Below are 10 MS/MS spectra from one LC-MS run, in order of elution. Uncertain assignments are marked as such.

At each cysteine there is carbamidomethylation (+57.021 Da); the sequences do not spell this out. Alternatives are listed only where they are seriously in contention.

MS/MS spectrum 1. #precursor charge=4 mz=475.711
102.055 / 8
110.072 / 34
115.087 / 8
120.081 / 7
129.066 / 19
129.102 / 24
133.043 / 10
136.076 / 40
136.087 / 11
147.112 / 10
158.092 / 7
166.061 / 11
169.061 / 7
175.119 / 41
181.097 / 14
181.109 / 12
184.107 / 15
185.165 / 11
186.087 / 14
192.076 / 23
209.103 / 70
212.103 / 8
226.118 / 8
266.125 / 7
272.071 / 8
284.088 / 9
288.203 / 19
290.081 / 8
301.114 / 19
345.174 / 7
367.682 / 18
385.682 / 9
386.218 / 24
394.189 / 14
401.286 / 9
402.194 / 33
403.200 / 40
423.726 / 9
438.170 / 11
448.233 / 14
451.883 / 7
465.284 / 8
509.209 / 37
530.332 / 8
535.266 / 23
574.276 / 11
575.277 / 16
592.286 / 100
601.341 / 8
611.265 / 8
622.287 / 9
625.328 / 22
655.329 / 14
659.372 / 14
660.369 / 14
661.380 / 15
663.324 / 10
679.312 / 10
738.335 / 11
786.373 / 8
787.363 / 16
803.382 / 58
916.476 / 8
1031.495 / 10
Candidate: CEACAPGHFGDPSKPGGR
Conf.: toss-up, 60%
Fragment annotation: 102.055 (E immonium), 110.072 (H immonium), 120.081 (F immonium), 133.043 (a1), 158.092 (y1-NH3), 175.119 (y1), 272.071 (b2-H2O), 290.081 (b2), 385.682 (y15++++), 386.218 (y4), 601.341 (y6)

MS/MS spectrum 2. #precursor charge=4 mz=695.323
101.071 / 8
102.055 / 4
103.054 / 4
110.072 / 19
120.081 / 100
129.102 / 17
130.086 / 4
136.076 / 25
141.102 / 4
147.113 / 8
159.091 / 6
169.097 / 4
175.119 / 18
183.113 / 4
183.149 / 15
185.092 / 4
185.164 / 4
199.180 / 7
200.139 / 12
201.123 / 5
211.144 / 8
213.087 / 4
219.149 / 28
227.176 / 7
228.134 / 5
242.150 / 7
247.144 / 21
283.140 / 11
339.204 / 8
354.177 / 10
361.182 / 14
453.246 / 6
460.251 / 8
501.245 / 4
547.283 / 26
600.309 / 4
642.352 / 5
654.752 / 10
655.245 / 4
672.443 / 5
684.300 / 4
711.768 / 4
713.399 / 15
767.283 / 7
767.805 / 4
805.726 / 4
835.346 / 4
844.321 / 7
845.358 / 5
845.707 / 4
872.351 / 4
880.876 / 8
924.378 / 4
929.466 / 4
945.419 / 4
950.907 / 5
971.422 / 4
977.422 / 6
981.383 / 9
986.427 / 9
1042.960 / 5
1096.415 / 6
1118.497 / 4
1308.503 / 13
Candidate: NLQAHYEDFLQDSHDSALFSVADR
Conf.: very likely, 90%
Calculated monoisotopic mass: 2777.2681 Da
Taxon: Mus musculus
Fragment annotation: 101.071 (Q immonium), 102.055 (E immonium), 110.072 (H immonium), 120.081 (F immonium), 136.076 (Y immonium), 175.119 (y1), 200.139 (a2), 228.134 (b2), 242.150 (int LQ), 361.182 (y3), 460.251 (y4), 547.283 (y5), 950.907 (b16++), 971.422 (b8), 977.422 (b17-H2O++), 986.427 (b17++), 1042.960 (b18++), 1118.497 (b9)

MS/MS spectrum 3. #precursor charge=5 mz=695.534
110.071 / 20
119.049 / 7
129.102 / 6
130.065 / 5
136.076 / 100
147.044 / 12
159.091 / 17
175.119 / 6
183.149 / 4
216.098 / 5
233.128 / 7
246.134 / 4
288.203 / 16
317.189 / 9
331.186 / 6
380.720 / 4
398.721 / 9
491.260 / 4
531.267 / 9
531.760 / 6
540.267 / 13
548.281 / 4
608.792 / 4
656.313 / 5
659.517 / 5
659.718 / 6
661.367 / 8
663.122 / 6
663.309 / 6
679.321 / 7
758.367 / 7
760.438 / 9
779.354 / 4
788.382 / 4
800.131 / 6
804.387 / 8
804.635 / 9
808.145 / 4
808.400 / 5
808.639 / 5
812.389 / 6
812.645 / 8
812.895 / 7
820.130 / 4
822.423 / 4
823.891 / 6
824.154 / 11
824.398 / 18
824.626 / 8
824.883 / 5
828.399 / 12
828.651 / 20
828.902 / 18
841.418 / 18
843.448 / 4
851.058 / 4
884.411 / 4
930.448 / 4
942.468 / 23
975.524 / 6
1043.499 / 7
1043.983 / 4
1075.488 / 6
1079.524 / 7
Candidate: YPIEHGIITNWDDM[+15.9949]EKIWHHTFYNELR
Conf.: very likely, 90%
Calculated monoisotopic mass: 3472.6299 Da
Fragment annotation: 110.071 (H immonium), 136.076 (Y immonium), 159.091 (W immonium), 175.119 (y1), 216.098 (int TN), 233.128 (a2), 288.203 (y2), 531.267 (y8-H2O++), 540.267 (y8++), 608.792 (y9++), 679.321 (b6-H2O), 758.367 (y11++), 779.354 (y17+++), 822.423 (y12++), 824.398 (y6-NH3), 841.418 (y6), 851.058 (y19+++), 942.468 (y7), 1075.488 (y16++), 1079.524 (y8)

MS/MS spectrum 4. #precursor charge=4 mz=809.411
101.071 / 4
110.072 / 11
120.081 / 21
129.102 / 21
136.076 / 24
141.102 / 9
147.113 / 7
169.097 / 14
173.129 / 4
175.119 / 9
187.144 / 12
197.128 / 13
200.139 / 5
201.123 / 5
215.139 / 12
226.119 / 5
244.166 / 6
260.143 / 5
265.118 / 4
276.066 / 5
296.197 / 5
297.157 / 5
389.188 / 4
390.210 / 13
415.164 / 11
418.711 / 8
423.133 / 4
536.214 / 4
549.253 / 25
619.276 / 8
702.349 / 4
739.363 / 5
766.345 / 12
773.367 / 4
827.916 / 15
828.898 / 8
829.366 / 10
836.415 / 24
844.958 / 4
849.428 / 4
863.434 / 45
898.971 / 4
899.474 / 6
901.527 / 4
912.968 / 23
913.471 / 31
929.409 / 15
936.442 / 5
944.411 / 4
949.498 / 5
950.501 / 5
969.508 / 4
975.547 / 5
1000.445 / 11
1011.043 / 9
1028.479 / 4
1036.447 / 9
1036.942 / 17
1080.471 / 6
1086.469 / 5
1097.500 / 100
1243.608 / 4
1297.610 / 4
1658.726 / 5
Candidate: MKEIAEAYLGHPVTNAVITVPAYFNDSQR
Conf.: near certain, 99%
Calculated monoisotopic mass: 3233.6179 Da
Fragment annotation: 101.071 (Q immonium), 110.072 (H immonium), 120.081 (F immonium), 136.076 (Y immonium), 141.102 (int PA-CO), 169.097 (int PA), 173.129 (int VT-CO), 175.119 (y1), 187.144 (int IT-CO), 197.128 (int PV), 201.123 (int VT), 215.139 (int IT), 260.143 (b2), 389.188 (b3), 390.210 (y3), 549.253 (y9++), 619.276 (y5), 702.349 (b6), 766.345 (y6), 827.916 (b15++), 863.434 (b16++), 912.968 (b17++), 913.471 (b17++ iso1), 929.409 (y7), 936.442 (b8), 949.498 (y26+++), 969.508 (b18++), 1000.445 (y8), 1011.043 (b19-H2O++), 1080.471 (y9-NH3), 1097.500 (y9), 1243.608 (b11), 1297.610 (y11)
Likely co-fragmented peptide: DCFIVYQGHHGDVGAPMADVILPGAAYTEK/4 at m/z 808.64, with 147.113 (y1), 276.066 (b2), 423.133 (b3), 536.214 (b4), 739.363 (y7), 836.415 (y8)

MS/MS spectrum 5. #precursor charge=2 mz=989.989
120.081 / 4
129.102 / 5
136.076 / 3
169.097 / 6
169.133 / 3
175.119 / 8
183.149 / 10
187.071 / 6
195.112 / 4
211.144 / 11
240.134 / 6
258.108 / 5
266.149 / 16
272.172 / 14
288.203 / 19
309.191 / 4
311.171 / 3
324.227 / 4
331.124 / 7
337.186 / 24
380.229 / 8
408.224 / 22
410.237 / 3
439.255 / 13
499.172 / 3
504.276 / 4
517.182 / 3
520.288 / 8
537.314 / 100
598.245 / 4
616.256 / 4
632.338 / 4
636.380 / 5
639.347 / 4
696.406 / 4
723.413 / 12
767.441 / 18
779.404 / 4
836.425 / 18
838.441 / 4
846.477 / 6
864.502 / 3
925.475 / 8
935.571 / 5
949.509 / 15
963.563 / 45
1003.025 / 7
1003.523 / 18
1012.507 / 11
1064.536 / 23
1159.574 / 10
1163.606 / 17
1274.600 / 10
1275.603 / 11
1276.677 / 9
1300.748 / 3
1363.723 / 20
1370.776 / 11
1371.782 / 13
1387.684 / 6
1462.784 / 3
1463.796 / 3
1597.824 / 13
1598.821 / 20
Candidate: GEAGSDVSLVDLGFQTDLR
Conf.: near certain, 99%
Calculated monoisotopic mass: 1977.9643 Da
Taxon: Mus musculus
Fragment annotation: 120.081 (F immonium), 175.119 (y1), 187.071 (b2), 258.108 (b3), 288.203 (y2), 331.124 (int AGSD), 504.276 (y4), 598.245 (b7-H2O), 616.256 (b7), 632.338 (y5), 779.404 (y6), 836.425 (y7), 949.509 (y8), 1064.536 (y9), 1163.606 (y10), 1276.677 (y11), 1363.723 (y12), 1462.784 (y13), 1463.796 (y13 iso1)
Likely co-fragmented peptide: KPAAGLSAAPVPPAAAPLLDFSSDSVPPAPR/3 at m/z 989.87, with 272.172 (y2), 537.314 (y5), 636.380 (y6), 696.406 (b8), 723.413 (y7), 767.441 (b9), 838.441 (y8), 925.475 (y9), 963.563 (b11), 1012.507 (y10), 1159.574 (y11), 1274.600 (y12), 1370.776 (b16), 1387.684 (y13), 1597.824 (y15)

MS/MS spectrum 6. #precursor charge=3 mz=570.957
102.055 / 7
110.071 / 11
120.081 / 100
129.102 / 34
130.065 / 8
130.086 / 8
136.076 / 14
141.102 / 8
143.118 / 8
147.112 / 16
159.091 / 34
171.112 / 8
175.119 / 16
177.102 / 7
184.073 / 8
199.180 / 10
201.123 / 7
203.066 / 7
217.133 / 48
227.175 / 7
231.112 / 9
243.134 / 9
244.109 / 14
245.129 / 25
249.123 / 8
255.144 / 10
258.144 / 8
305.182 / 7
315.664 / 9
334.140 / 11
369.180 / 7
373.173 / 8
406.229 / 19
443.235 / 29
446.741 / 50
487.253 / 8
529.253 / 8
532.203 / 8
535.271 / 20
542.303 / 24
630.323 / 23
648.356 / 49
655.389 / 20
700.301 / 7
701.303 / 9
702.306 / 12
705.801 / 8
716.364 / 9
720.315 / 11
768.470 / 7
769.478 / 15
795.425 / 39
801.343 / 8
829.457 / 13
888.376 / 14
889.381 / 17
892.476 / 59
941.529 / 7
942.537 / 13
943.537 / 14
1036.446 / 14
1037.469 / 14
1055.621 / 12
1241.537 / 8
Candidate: EFADSLGVPFLETSAK
Conf.: near certain, 99%
Calculated monoisotopic mass: 1709.8512 Da
Taxon: Mus musculus
Fragment annotation: 102.055 (a1), 120.081 (F immonium), 129.102 (y1-H2O), 130.086 (y1-NH3), 147.112 (y1), 201.123 (y2-NH3), 249.123 (a2), 258.144 (int SLG), 305.182 (y3), 334.140 (int FAD), 373.173 (int DSLG), 406.229 (y4), 446.741 (y8++), 487.253 (int PFLE), 532.203 (b5-H2O), 535.271 (y5), 648.356 (y6), 702.306 (b7-H2O), 720.315 (b7), 795.425 (y7), 892.476 (y8)
Likely co-fragmented peptide: FWRPQLLLLVGNPR/3 at m/z 570.34, with 175.119 (y1), 443.235 (y4), 542.303 (y5), 655.389 (y6), 768.470 (y7), 941.529 (b7)

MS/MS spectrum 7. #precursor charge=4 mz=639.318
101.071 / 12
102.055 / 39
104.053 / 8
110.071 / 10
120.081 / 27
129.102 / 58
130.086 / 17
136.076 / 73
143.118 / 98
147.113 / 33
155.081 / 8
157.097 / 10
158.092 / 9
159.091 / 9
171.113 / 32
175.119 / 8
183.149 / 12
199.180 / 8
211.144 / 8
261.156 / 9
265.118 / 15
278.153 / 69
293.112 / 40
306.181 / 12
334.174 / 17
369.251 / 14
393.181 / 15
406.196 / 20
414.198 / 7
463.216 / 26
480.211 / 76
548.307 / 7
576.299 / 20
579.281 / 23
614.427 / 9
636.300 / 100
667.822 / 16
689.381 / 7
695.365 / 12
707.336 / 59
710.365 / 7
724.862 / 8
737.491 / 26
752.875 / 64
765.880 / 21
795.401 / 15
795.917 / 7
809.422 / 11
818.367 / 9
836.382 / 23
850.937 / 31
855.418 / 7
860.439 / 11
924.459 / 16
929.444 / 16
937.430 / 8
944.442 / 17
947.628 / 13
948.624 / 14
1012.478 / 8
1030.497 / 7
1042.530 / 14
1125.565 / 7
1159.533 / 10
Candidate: AVYELLKDRWDDLTEAGVSDMK
Conf.: near certain, 99%
Calculated monoisotopic mass: 2553.2421 Da
Taxon: Mus musculus
Fragment annotation: 102.055 (E immonium), 104.053 (M immonium), 129.102 (y1-H2O), 130.086 (y1-NH3), 136.076 (Y immonium), 143.118 (a2), 147.113 (y1), 157.097 (int GV), 159.091 (W immonium), 171.113 (b2), 265.118 (int YE-CO), 278.153 (y2), 293.112 (int YE), 306.181 (a3), 334.174 (b3), 393.181 (y3), 406.196 (int YEL), 463.216 (b4), 480.211 (y4), 548.307 (a5), 576.299 (b5), 579.281 (y5), 636.300 (y6), 689.381 (b6), 695.365 (b11++), 707.336 (y7), 752.875 (b12++), 809.422 (b13++), 818.367 (y8-H2O), 836.382 (y8), 850.937 (b14-H2O++), 924.459 (b15++), 937.430 (y9)

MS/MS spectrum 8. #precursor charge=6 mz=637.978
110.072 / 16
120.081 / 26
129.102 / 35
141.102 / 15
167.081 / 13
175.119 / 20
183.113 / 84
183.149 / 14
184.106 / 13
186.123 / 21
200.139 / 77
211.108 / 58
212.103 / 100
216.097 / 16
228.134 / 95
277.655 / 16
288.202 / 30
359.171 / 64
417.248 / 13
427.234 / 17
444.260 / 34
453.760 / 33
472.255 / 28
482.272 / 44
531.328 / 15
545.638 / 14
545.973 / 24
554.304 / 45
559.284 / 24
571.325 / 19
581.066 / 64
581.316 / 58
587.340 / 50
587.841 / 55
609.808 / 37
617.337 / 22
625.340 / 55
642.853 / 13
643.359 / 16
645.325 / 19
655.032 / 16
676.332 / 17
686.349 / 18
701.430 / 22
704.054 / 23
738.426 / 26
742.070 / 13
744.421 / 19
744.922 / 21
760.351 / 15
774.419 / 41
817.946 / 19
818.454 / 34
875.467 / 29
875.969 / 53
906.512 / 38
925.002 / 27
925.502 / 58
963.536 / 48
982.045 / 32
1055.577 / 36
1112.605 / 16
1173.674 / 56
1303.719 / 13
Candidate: NLSQILSDREEIAHHMQSTLDDATDDWGIKVER
Conf.: very likely, 90%
Calculated monoisotopic mass: 3821.8279 Da
Taxon: Mus musculus
Fragment annotation: 110.072 (H immonium), 175.119 (y1), 200.139 (a2), 211.108 (b2-NH3), 228.134 (b2), 444.260 (y7++), 531.328 (y4), 559.284 (y9++), 609.808 (y10++), 645.325 (y11++), 701.430 (y6), 760.351 (y13++)
Likely co-fragmented peptide: LNPNFLVDFGKEPLGPALAHELR/4 at m/z 637.60, with 288.202 (y2), 417.248 (y3), 554.304 (y4), 625.340 (y5), 738.426 (y6), 906.512 (y8), 963.536 (y9), 1173.674 (y11)

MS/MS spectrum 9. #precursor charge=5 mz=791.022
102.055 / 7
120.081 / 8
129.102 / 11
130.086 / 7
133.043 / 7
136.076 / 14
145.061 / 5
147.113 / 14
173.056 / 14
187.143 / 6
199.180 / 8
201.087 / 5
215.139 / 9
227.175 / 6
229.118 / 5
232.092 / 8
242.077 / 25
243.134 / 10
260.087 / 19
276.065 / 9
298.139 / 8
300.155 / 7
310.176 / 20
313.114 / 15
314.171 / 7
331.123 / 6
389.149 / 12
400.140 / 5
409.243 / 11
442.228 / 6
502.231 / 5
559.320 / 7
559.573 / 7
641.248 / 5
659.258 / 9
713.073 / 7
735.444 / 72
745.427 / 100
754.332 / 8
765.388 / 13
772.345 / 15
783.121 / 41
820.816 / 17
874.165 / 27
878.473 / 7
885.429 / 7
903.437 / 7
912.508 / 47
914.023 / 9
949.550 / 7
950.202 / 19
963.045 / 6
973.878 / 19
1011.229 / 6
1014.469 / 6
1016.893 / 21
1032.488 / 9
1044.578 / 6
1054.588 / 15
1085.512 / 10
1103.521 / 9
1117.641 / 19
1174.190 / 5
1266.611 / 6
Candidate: DGSASGTTLLEALDCILPPTRPTDKPLRLPLQDVYK
Conf.: very likely, 90%
Calculated monoisotopic mass: 3950.0823 Da
Taxon: Mus musculus
Fragment annotation: 102.055 (E immonium), 129.102 (y1-H2O), 130.086 (y1-NH3), 133.043 (C(cam) immonium), 136.076 (Y immonium), 145.061 (a2), 147.113 (y1), 173.056 (b2), 187.143 (int TL-CO), 199.180 (int LL-CO), 201.087 (int EA), 215.139 (int TL), 227.175 (int LL), 229.118 (int LD), 232.092 (a3), 242.077 (b3-H2O), 243.134 (int LE), 260.087 (b3), 276.065 (int DC), 300.155 (int ALD), 310.176 (y2), 313.114 (b4-H2O), 314.171 (int LEA), 331.123 (b4), 389.149 (int LDC), 400.140 (b5-H2O), 409.243 (y3), 442.228 (int PTDK), 502.231 (int LDCI), 659.258 (b8-H2O), 713.073 (y18+++), 735.444 (y12++), 745.427 (y19+++), 772.345 (b9-H2O), 783.121 (y20+++), 820.816 (y21+++), 874.165 (y22+++), 885.429 (b10-H2O), 903.437 (b10), 912.508 (y23+++), 950.202 (y24+++), 973.878 (y25+++), 1014.469 (b11-H2O), 1016.893 (y26+++), 1032.488 (b11), 1054.588 (y27+++), 1085.512 (b12-H2O), 1103.521 (b12), 1117.641 (y19++), 1174.190 (y20++)

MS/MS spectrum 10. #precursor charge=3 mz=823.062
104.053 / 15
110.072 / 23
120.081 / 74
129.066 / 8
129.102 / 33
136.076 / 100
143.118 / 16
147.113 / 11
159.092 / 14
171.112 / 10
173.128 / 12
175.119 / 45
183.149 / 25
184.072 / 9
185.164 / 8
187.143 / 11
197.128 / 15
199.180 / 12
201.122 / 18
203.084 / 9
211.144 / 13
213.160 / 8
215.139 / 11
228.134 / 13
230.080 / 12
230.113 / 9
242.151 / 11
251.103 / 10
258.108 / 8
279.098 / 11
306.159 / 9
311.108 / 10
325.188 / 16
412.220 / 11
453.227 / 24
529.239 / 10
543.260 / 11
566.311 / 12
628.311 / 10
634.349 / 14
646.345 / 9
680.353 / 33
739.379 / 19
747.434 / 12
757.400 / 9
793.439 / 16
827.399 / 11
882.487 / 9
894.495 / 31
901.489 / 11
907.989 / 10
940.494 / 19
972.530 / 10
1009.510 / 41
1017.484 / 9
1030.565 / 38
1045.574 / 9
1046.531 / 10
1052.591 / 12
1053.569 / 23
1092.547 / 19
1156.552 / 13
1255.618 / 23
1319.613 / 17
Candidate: YDPINSMLTIYM[+15.9949]DTLNIFMR
Conf.: near certain, 99%
Calculated monoisotopic mass: 2466.1633 Da
Taxon: Mus musculus
Fragment annotation: 104.053 (M immonium), 120.081 (F immonium), 136.076 (Y immonium), 175.119 (y1), 183.149 (int PI-CO), 187.143 (int LT-CO), 197.128 (int LT-H2O), 211.144 (int PI), 215.139 (int LT), 228.134 (int IN), 251.103 (a2), 279.098 (b2), 306.159 (y2), 311.108 (int YM[+15.9949]), 325.188 (int PIN), 412.220 (int PINS), 453.227 (y3), 543.260 (int PINSM), 566.311 (y4), 680.353 (y5), 793.439 (y6), 894.495 (y7), 1009.510 (y8), 1017.484 (b9-H2O), 1092.547 (y9-CH4SO), 1156.552 (y9), 1255.618 (y10-CH4SO), 1319.613 (y10)

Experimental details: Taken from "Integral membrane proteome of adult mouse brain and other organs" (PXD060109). organism=Mus musculus. Digestion: trypsin.